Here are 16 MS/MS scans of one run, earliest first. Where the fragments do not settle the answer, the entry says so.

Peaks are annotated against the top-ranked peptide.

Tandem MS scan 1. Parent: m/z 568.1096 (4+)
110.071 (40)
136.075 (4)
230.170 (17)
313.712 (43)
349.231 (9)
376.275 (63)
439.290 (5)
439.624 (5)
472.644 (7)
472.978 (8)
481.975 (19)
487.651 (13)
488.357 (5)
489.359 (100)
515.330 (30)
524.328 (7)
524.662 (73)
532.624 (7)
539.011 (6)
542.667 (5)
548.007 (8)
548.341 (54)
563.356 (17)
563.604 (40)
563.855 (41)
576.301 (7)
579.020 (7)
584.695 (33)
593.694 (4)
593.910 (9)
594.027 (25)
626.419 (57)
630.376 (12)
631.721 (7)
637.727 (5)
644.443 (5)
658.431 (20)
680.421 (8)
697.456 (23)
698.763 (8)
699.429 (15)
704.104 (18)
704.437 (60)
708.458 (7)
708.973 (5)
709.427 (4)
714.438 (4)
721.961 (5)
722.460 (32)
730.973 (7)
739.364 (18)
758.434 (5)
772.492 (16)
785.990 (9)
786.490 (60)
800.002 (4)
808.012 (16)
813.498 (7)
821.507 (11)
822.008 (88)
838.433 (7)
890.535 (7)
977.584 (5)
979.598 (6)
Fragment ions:
y1: 376.275
y2: 489.359
y3: 626.419
y3++: 313.712
y4: 697.456
y4++: 349.231
b4++: 593.910
b5++: 658.431
b5+++: 439.290
b6++: 722.460
b6+++: 481.975
b7++: 786.490
b7+++: 524.662
b8++: 822.008
b8+++: 548.341
b9++: 890.535
b9+++: 594.027
b10+++: 631.721
b8-NH3++: 813.498
parent-H2O++++: 563.356
parent-NH3++++: 563.604
imm(H): 110.071
tag ion: 230.170
b5+++ isotope: 439.624
parent-NH3++++ isotope: 563.855
Possible peptides:
1. (+229.16)-K(+229.16)K(+229.16)LEEQQAHLK(+229.16) isolated at M+1, probability 99%
Elemental formula: C91[13C]16H182N22[15N]4O26 | Theoretical neutral mass: 2267.4137 Da | Share of listed intensity explained: 68% | From protein: ATPase inhibitor, mitochondrial (CTHT_0054400, G0SBQ4) | Residues: 70-80

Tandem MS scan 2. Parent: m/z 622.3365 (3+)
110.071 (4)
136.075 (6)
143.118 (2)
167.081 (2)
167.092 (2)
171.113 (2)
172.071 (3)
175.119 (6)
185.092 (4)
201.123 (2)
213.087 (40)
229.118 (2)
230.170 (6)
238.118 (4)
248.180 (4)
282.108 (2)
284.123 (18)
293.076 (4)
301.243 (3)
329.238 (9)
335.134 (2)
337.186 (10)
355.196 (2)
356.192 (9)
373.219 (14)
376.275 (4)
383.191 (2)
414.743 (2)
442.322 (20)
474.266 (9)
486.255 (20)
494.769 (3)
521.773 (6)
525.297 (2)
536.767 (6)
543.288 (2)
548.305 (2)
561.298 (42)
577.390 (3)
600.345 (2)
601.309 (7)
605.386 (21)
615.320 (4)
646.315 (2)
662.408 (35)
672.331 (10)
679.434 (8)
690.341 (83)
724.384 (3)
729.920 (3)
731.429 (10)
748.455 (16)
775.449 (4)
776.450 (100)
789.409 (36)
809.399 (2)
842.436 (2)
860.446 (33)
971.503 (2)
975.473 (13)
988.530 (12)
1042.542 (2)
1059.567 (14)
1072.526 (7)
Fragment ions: nothing assigned
Possible peptides: unassigned

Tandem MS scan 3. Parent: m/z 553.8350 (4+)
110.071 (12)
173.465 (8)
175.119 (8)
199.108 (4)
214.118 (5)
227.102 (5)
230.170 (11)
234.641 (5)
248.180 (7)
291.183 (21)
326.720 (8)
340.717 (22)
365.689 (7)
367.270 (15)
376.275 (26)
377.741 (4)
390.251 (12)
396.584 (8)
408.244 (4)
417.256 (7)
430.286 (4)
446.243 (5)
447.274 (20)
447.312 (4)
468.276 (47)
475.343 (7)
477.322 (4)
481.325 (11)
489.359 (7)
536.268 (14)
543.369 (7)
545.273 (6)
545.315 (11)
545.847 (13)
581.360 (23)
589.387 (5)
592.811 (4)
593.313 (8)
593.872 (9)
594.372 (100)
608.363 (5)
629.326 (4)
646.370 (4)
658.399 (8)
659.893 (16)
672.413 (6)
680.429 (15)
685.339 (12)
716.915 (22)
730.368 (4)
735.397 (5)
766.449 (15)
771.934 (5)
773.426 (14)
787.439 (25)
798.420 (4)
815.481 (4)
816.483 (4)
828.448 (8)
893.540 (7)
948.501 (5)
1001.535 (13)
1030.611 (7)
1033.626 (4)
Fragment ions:
y1: 376.275
y2++: 367.270
y4++: 481.325
y5++: 545.847
y6++: 594.372
y6+++: 396.584
y7++: 659.893
y8++: 716.915
y9++: 766.449
b2: 468.276
b2++: 234.641
b3: 581.360
b3++: 291.183
b4: 680.429
b4++: 340.717
b5++: 390.251
b6: 893.540
b6++: 447.274
internal-PE-CO: 199.108
internal-VN: 214.118
internal-PE: 227.102
imm(H): 110.071
tag ion: 230.170
Possible peptides:
1. (+229.16)-THIVVNMPELDK(+229.16)K(+229.16) isolated at M+1, probability 99%
Elemental formula: C91[13C]12H174N21[15N]3O26S | Theoretical neutral mass: 2210.3065 Da | Share of listed intensity explained: 60% | From protein: CTP synthase (CTHT_0000390, G0RXU2) | Residues: 434-446

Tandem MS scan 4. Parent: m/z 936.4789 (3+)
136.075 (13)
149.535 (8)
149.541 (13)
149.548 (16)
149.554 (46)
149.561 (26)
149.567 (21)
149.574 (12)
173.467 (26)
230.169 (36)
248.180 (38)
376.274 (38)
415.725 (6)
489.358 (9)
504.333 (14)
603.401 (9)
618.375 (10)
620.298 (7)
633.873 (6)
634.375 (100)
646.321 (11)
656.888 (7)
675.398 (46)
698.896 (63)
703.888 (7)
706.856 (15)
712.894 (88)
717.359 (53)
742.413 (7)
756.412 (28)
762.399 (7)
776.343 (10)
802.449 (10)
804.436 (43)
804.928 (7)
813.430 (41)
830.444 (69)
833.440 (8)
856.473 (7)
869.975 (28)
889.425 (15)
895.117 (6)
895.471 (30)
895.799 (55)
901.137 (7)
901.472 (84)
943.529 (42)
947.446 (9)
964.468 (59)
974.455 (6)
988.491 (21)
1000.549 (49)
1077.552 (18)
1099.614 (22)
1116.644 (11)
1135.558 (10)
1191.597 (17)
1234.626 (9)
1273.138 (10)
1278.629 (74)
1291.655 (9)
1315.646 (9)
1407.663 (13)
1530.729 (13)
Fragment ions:
y5: 646.321
y7++: 415.725
y8: 901.472
y9: 1000.549
b6: 830.444
b7: 943.529
y7-NH3: 813.430
a6: 802.449
tag ion: 230.169
Possible peptides:
1. (+229.16)-DASDIVLTDDN(+0.98)FASIVAAIEEGRR, probability 30%

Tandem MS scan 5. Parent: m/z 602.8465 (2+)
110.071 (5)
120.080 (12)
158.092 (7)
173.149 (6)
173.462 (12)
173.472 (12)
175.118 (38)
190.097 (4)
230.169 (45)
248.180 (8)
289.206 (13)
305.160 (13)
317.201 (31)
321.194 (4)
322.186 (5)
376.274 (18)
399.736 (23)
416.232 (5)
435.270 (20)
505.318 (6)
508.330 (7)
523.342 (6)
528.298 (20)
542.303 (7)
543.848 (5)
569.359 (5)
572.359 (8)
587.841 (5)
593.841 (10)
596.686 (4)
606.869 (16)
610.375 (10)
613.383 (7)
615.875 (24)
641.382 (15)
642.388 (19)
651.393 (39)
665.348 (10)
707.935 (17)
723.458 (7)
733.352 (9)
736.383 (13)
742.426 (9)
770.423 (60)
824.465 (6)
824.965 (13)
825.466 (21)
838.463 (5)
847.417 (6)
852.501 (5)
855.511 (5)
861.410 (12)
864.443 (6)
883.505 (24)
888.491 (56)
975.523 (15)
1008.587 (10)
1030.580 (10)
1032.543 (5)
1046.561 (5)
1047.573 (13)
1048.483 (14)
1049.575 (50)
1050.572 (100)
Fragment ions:
y1: 175.118
y2: 322.186
y3: 435.270
y7: 888.491
b1: 317.201
b3: 528.298
b4: 641.382
b5: 770.423
b6: 883.505
b7: 1030.580
y1-NH3: 158.092
y2-NH3: 305.160
a1: 289.206
a4: 613.383
a5: 742.426
a6: 855.511
parent-H2O++: 593.841
imm(F): 120.080
tag ion: 230.169
Possible peptides:
1. (+229.16)-SPNIEIFR, probability 99%
Elemental formula: C52[13C]4H90N13[15N]O15 | Theoretical neutral mass: 1203.6815 Da | Share of listed intensity explained: 40% | From protein: Tyrosinase copper-binding domain-containing protein (CTHT_0018720, G0S2W4) | Residues: 260-267 | Specificity: one end was not made by the enzyme

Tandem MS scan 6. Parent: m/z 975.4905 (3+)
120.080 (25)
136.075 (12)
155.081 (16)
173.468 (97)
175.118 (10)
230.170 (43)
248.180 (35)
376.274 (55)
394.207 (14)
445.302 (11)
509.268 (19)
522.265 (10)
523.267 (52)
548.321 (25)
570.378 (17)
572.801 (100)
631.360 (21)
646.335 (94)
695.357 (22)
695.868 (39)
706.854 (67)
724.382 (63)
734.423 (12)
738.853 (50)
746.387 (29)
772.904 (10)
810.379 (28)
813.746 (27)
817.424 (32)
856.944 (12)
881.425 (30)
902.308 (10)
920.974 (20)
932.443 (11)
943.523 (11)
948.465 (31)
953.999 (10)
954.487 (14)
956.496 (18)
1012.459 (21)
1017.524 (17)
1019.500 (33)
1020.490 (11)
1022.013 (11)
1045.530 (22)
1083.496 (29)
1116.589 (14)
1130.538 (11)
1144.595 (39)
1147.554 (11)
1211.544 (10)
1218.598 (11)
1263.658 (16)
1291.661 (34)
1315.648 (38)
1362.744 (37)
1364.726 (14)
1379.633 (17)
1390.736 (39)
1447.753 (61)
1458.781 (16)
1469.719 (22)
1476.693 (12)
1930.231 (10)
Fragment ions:
y1: 376.274
y3: 548.321
y4: 695.357
y5: 810.379
y6: 881.425
y7: 1012.459
y8: 1083.496
y9: 1211.544
y11: 1379.633
y12: 1476.693
y12++: 738.853
b6: 932.443
b7: 1045.530
b7++: 523.267
b8: 1144.595
b8++: 572.801
b9: 1291.661
b9++: 646.335
b10: 1390.736
b10++: 695.868
b11: 1447.753
b11++: 724.382
b12++: 772.904
b14++: 856.944
b15++: 920.974
b16++: 956.496
b17++: 1022.013
y4-CH4SO: 631.360
y5-CH4SO: 746.387
y6-CH4SO: 817.424
y7-CH4SO: 948.465
y8-CH4SO: 1019.500
y9-CH4SO: 1147.554
y10-CH4SO: 1218.598
y11-CH4SO: 1315.648
y12-CH4SO++: 706.854
y13-CH4SO: 1469.719
a7: 1017.524
a9: 1263.658
internal-GP: 155.081
internal-PPAQ: 394.207
imm(F): 120.080
tag ion: 230.170
Possible peptides:
1. (+229.16)-RC(+57.02)EEAGIVFVGPPAQAMADM(+15.99)GDK(+229.16) isolated at M+1, probability 99%
Elemental formula: C119[13C]8H205N31[15N]2O39S3 | Theoretical neutral mass: 2922.4444 Da | Share of listed intensity explained: 77% | From protein: Acetyl-CoA hydrolase (CTHT_0015140, G0S1X1) | Residues: 784-806

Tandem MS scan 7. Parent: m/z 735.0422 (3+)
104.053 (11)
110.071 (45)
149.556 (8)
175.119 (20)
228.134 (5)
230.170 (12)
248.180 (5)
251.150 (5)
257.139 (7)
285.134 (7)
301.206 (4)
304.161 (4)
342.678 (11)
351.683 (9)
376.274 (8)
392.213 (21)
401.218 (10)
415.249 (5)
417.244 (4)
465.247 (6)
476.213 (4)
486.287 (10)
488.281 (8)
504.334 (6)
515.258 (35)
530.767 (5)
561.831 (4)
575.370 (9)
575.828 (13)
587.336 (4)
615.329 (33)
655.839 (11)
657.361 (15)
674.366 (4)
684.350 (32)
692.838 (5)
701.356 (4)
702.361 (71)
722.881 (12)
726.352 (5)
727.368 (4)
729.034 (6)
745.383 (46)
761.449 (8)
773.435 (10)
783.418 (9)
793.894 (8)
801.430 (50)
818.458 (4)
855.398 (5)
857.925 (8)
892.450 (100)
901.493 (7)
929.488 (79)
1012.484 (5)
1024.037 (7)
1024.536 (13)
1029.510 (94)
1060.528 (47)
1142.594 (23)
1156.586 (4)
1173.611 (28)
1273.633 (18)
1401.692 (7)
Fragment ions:
y1: 175.119
y2: 304.161
y3: 417.244
y4: 488.281
y6: 745.383
y7: 892.450
y8: 1029.510
y8++: 515.258
y9: 1142.594
y10: 1273.633
y11: 1401.692
y11++: 701.356
b1: 301.206
b2: 415.249
b3: 486.287
b4: 615.329
b5: 702.361
b6: 801.430
b7: 929.488
b8: 1060.528
b9: 1173.611
b10++: 655.839
b12++: 793.894
b13++: 857.925
y6-H2O: 727.368
y8-NH3: 1012.484
y11-NH3++: 692.838
b5-H2O: 684.350
b6-H2O: 783.418
b9-NH3: 1156.586
a4: 587.336
a5: 674.366
a6: 773.435
a7: 901.493
parent-NH3+++: 729.034
internal-VQ: 228.134
internal-IH: 251.150
internal-HF-CO: 257.139
internal-HF: 285.134
internal-FEQA: 476.213
imm(M): 104.053
imm(H): 110.071
tag ion: 230.170
Possible peptides:
1. (+229.16)-ANAESVQMIHFEQAIER isolated at M+1, probability 99%
Elemental formula: C92[13C]4H153N26[15N]O30S | Theoretical neutral mass: 2201.1102 Da | Share of listed intensity explained: 83% | From protein: Mitochondrial respiratory chain complexes assembly protein rca1-like protein (CTHT_0029080, G0S820) | Residues: 685-701

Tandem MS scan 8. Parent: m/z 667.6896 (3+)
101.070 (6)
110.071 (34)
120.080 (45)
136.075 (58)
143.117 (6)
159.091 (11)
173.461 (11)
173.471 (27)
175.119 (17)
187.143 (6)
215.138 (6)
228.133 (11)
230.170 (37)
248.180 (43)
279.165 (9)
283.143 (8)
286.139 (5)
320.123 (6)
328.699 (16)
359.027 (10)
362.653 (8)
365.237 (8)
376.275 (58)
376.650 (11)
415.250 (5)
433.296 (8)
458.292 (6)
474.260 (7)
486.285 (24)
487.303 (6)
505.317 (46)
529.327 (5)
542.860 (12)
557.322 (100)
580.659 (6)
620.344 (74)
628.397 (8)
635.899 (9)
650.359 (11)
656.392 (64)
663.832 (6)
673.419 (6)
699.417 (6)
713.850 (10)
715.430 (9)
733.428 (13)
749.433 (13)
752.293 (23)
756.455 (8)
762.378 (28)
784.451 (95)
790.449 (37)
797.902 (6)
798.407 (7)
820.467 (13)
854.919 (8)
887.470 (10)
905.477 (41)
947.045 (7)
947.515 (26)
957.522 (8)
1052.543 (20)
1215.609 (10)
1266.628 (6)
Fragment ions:
y1: 376.275
y2: 505.317
y3: 620.344
y4: 733.428
y5: 790.449
y6: 905.477
y7: 1052.543
y8: 1215.609
b2: 415.250
b3: 486.285
b4: 557.322
b5: 656.392
b6: 784.451
b7: 947.515
b10: 1266.628
y2-H2O: 487.303
y6-H2O: 887.470
a3: 458.292
a4: 529.327
a5: 628.397
a6: 756.455
internal-VQ: 228.133
internal-DGL: 286.139
internal-FDG: 320.123
imm(Q): 101.070
imm(F): 120.080
imm(Y): 136.075
tag ion: 230.170
Possible peptides:
1. (+229.16)-ANAAVQYFDGLDEK(+229.16) isolated at M+2, probability 99%
Elemental formula: C84[13C]8H141N19[15N]2O28 | Theoretical neutral mass: 1998.0464 Da | Share of listed intensity explained: 66% | From protein: Alpha-glucuronidase (aguA, G0S1X2) | Residues: 361-374

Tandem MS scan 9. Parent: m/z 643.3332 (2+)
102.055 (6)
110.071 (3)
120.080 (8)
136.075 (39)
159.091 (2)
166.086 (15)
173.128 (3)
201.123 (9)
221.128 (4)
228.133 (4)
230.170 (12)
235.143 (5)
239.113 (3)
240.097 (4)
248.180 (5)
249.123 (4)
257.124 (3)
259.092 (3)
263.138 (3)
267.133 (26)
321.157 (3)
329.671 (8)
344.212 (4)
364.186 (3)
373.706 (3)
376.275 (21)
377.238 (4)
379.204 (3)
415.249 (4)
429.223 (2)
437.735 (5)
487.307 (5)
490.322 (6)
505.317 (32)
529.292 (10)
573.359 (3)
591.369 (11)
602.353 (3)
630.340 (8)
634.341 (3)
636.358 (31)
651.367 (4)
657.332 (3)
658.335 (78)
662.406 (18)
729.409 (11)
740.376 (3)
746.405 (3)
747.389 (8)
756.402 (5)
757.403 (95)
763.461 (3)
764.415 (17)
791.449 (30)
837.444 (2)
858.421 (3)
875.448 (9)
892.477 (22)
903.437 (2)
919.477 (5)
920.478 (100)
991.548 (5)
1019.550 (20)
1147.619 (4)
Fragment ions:
y1: 166.086
y2: 267.133
b1: 344.212
b2: 415.249
b3: 529.292
b4: 658.335
b5: 757.403
y2-H2O: 249.123
b5-NH3: 740.376
b6-NH3: 903.437
a4: 630.340
a5: 729.409
internal-VT-CO: 173.128
internal-VT: 201.123
internal-VY-CO: 235.143
internal-VY: 263.138
internal-YVT: 364.186
imm(E): 102.055
imm(F): 120.080
imm(Y): 136.075
tag ion: 230.170
Possible peptides:
1. (+229.16)-NANEVYVTF, probability 99%
Elemental formula: C56[13C]4H89N12[15N]O18 | Theoretical neutral mass: 1284.6553 Da | Share of listed intensity explained: 45% | From protein: Glucoamylase (CTHT_0002240, G0RZA2) | Residues: 561-569 | Specificity: one end was not made by the enzyme

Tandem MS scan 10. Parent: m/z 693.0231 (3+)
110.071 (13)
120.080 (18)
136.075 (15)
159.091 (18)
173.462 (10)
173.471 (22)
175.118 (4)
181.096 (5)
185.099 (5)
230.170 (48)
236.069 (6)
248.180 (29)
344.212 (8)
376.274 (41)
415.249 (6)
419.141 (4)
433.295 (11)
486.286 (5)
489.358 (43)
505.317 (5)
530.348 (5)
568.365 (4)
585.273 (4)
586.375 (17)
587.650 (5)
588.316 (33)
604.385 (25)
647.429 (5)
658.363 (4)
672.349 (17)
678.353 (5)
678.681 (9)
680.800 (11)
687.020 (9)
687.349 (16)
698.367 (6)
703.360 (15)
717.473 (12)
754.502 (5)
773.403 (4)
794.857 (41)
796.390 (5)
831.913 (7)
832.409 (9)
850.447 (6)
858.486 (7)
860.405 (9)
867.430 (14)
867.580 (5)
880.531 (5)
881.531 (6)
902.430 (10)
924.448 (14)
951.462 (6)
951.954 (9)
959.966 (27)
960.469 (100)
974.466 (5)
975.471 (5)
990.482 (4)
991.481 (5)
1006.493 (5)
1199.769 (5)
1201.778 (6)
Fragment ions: nothing assigned
Possible peptides: no confident match

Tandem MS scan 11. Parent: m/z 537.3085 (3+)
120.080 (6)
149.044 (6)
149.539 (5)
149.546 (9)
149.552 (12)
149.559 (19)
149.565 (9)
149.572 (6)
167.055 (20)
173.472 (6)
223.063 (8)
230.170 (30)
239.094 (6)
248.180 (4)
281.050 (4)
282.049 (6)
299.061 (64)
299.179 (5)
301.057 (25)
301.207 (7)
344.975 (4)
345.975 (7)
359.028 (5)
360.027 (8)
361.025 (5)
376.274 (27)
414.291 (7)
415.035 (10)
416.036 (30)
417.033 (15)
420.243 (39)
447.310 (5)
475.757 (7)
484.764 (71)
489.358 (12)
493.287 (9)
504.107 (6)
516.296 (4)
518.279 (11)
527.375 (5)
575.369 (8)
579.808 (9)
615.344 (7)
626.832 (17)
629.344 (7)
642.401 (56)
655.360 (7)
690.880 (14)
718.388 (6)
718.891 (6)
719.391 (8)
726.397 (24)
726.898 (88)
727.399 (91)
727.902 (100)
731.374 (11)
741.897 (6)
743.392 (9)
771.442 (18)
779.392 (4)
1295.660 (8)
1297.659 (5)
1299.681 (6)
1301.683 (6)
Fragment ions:
y1: 376.274
y2: 447.310
y3: 575.369
y4: 726.397
y5++: 420.243
y6++: 484.764
y9++: 655.360
b1: 301.207
b2: 414.291
b3: 527.375
b4: 642.401
b5: 771.442
y6-H2O++: 475.757
tag ion: 230.170
Possible peptides:
1. (+229.16)-ALLDELEQAK(+229.16) + a sodium ion in place of a proton (+21.982 Da) (site open), probability 90%
From protein: cysteine--tRNA ligase (CTHT_0064250, G0SEM2) | Residues: 594-603

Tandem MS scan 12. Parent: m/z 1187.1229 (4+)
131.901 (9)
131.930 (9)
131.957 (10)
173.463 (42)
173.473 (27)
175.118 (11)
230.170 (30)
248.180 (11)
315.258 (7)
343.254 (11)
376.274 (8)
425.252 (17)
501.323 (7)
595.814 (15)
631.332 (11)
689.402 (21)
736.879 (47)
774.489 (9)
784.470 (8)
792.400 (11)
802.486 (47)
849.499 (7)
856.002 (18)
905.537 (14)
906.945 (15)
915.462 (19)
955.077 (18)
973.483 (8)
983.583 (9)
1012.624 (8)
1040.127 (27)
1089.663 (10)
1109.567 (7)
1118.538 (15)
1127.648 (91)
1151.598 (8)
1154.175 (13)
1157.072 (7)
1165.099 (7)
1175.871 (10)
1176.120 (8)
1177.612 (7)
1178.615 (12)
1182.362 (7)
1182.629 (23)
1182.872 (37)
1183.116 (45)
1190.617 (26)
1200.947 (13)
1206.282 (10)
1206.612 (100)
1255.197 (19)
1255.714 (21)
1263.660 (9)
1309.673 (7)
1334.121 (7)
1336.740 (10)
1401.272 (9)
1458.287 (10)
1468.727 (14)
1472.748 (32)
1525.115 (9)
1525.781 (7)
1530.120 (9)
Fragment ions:
y1: 175.118
y5: 849.499
y5++: 425.252
y8: 1190.617
y8++: 595.814
y9++: 631.332
y11: 1472.748
y11++: 736.879
y14++: 915.462
y17++: 1118.538
y28+++: 1206.612
b1: 343.254
b3: 501.323
b5: 689.402
b6: 802.486
b8: 1012.624
b9: 1127.648
b12++: 856.002
b13++: 905.537
b14++: 955.077
b15++: 983.583
b16++: 1040.127
b17++: 1089.663
b18++: 1154.175
b21++: 1336.740
b23++: 1458.287
y12-NH3++: 792.400
y14-NH3++: 906.945
b6-H2O: 784.470
a1: 315.258
a6: 774.489
parent-H2O++++: 1182.362
tag ion: 230.170
Possible peptides:
1. (+229.16)-IGTTSIPIDPEK(+229.16)VVGIVESDYQDQTQPNAPEDETSK(+229.16)R isolated at M+1, probability 99%
Elemental formula: C197[13C]12H338N49[15N]3O72 | Theoretical neutral mass: 4743.4699 Da | Share of listed intensity explained: 62% | From protein: Acetyl-CoA hydrolase (CTHT_0015140, G0S1X1) | Residues: 215-251

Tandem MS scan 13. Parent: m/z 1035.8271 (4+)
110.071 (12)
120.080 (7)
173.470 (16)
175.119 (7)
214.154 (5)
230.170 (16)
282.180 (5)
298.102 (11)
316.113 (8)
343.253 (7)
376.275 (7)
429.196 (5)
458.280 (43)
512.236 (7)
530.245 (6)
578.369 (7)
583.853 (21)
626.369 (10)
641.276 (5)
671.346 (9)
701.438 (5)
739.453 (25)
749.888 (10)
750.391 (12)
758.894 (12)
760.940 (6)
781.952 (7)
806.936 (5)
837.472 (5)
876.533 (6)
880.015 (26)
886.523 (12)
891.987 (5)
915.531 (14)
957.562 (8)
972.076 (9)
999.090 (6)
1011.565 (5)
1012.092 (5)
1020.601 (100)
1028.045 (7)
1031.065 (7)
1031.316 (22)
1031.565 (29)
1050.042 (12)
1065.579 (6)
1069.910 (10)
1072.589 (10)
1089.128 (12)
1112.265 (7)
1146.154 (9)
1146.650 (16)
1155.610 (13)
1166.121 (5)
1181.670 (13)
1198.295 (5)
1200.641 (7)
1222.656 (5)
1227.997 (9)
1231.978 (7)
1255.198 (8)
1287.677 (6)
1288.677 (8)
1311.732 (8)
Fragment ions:
y1: 175.119
y6: 671.346
y10++: 583.853
y14++: 781.952
y16++: 880.015
y17++: 915.531
y18++: 972.076
y19++: 1020.601
y20++: 1089.128
y21++: 1146.154
y22++: 1181.670
y23++: 1255.198
y24++: 1311.732
b1: 343.253
b2: 458.280
b4: 626.369
b5: 739.453
b6: 886.523
b7: 957.562
b8: 1072.589
b9: 1200.641
b10: 1287.677
b17++: 1050.042
b22++: 1288.677
y19-NH3++: 1012.092
parent-NH3++++: 1031.065
internal-PAI: 282.180
imm(H): 110.071
imm(F): 120.080
tag ion: 230.170
parent-NH3++++ isotope: 1031.316
parent-NH3++++ 2nd isotope: 1031.565
y21++ isotope: 1146.650
Possible peptides:
1. (+229.16)-LDPAIFADQSQTLFANHPLAPVPLADLLLRPTPSNR isolated at M+2, probability 90%
Elemental formula: C186[13C]4H302N49[15N]O53 | Theoretical neutral mass: 4137.2578 Da | Share of listed intensity explained: 69% | From protein: Mediator of RNA polymerase II transcription subunit 5 (MED5, G0SGD2) | Residues: 31-66

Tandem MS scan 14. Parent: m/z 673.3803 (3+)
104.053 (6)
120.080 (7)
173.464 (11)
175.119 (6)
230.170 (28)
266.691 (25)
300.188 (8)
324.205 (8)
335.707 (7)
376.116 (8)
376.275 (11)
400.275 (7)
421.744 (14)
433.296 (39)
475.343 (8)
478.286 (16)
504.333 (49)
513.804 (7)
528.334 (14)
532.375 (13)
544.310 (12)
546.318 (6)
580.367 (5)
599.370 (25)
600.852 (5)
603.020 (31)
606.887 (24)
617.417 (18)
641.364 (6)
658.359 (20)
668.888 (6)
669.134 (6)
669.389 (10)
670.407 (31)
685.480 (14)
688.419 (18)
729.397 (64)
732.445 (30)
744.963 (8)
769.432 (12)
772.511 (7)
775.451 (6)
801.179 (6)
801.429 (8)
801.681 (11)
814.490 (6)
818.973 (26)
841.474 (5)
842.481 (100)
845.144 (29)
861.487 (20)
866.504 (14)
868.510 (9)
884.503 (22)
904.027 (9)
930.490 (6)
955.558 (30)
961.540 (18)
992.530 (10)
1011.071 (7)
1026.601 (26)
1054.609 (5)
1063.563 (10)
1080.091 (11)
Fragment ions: nothing assigned
Possible peptides: unassigned

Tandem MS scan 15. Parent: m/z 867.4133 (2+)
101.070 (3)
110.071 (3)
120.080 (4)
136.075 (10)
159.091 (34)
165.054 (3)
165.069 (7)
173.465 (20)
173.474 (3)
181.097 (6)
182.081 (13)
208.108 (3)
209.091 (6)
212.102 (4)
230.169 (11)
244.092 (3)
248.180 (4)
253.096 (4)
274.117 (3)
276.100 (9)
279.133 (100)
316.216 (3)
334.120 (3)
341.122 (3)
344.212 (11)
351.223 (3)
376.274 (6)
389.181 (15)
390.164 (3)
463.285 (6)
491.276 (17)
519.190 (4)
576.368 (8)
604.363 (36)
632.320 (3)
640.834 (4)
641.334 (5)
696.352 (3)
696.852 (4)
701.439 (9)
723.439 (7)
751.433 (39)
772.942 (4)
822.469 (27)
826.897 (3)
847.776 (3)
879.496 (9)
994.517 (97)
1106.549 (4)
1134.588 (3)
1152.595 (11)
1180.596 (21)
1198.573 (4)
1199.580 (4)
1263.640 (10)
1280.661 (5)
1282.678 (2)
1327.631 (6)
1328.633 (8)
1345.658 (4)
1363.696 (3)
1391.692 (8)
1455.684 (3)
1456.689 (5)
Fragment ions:
y1: 182.081
y2: 279.133
b1: 344.212
b2: 491.276
b3: 604.363
b4: 751.433
b5: 822.469
b6: 879.496
b7: 994.517
b8: 1180.596
b9: 1327.631
b10: 1455.684
y3-H2O: 389.181
y3-NH3: 390.164
b9-CH4SO: 1263.640
b10-CH4SO: 1391.692
a1: 316.216
a2: 463.285
a3: 576.368
a4: 723.439
a8: 1152.595
internal-AGD: 244.092
internal-M(+15.99)Q: 276.100
internal-WM(+15.99): 334.120
imm(Q): 101.070
imm(F): 120.080
imm(Y): 136.075
imm(W): 159.091
tag ion: 230.169
b9 isotope: 1328.633
Possible peptides:
1. (+229.16)-NFLFAGDWM(+15.99)QPY, probability 99%
Elemental formula: C80[13C]4H113N16[15N]O21S | Theoretical neutral mass: 1732.8122 Da | Share of listed intensity explained: 78% | From protein: Carboxypeptidase (CTHT_0026440, G0S6J5) | Residues: 438-449 | Specificity: one end was not made by the enzyme

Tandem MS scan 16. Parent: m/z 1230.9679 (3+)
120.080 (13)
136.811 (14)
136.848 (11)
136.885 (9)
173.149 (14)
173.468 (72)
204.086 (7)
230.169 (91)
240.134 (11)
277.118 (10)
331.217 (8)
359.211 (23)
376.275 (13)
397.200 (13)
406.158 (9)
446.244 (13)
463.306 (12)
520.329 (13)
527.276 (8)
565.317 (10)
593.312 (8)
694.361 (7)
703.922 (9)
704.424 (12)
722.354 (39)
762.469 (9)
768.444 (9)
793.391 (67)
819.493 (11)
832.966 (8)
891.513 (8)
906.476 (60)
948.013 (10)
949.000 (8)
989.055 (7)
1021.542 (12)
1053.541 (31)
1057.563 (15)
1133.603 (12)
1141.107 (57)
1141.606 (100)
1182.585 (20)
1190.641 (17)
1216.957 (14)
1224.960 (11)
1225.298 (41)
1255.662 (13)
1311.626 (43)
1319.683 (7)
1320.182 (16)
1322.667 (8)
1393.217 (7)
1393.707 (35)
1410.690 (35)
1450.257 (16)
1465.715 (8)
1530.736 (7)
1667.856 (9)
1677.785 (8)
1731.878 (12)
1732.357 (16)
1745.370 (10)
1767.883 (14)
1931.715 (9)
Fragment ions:
y1: 376.275
y2: 463.306
y4: 762.469
y5: 891.513
y8++: 768.444
y9++: 832.966
y11++: 948.013
y12++: 1021.542
y15++: 1141.107
y16++: 1190.641
y18++: 1319.683
y19++: 1393.217
b1: 359.211
b2: 446.244
b3: 593.312
b4: 722.354
b5: 793.391
b6: 906.476
b7: 1053.541
b8: 1182.585
b9: 1311.626
b10: 1410.690
a1: 331.217
a3: 565.317
a4: 694.361
parent-H2O+++: 1224.960
parent-NH3+++: 1225.298
internal-PAA: 240.134
internal-FE: 277.118
internal-FEE: 406.158
imm(F): 120.080
tag ion: 230.169
y15++ isotope: 1141.606
y18++ isotope: 1320.182
Possible peptides:
1. (+229.16)-ESFEALFEEVPAAFTEEE(+57.02)K(+229.16)TEWLSK(+229.16), probability 35%
2. (+229.16)-ESFEALFEEVPAAFTEEEK(+229.16)TE(+57.02)WLSK(+229.16), probability 20%
3. (+229.16)-ESFEALFEEVPAAFTEE(+57.02)EK(+229.16)TEWLSK(+229.16), probability 5%
These differ only in where the modification sits.

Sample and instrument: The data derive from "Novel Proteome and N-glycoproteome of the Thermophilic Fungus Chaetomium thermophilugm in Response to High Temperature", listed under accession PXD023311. The sample was prepared from Thermochaetoides thermophila. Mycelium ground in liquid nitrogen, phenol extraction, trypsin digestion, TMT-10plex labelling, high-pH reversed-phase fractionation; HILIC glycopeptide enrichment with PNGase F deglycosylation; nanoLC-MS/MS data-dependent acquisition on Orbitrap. The sample: strain: CGMCC 3.17990; material: mycelium; medium: CCM medium; time: 3 days growth; temperature: 30, 50 and 55 °C mixed in one TMT set; fraction: 13. The peptides come from proteins digested with trypsin. Fragmentation: HCD; instrument: Q Exactive Plus.